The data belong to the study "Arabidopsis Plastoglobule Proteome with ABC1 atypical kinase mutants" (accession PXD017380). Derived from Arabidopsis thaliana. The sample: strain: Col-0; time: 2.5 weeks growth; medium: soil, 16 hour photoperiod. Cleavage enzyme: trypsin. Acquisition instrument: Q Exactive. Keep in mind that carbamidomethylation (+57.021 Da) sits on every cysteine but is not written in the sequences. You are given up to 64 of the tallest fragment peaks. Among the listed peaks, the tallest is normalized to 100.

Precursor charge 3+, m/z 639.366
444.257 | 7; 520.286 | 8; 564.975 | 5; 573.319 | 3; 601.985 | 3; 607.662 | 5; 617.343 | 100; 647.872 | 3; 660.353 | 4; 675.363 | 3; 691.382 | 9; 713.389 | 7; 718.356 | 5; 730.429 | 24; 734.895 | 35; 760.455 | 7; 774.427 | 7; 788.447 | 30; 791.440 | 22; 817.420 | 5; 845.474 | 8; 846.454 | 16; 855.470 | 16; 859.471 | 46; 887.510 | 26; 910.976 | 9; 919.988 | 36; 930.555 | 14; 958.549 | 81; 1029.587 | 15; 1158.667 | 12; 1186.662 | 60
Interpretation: IIGRGSGFVAVEIPFTPR
Assignment confidence: fairly high
Not ruled out: n/a
Mods: none
Matched intensity: 70%
Order taken from the database: G3-F8, F15-R18
Matched peaks: b(9)++ (444.257), y(4)+ (520.286), y(5)+ (617.343), y(6)+ (730.429), a(8)+ (760.455), b(8)+ (788.447), y(16)++ (845.474), y(7)+ (859.471), b(9)+ (887.510), a(10)+ (930.555), b(10)+ (958.549), y(9)+ (1029.587), a(12)+ (1158.667), b(12)+ (1186.662)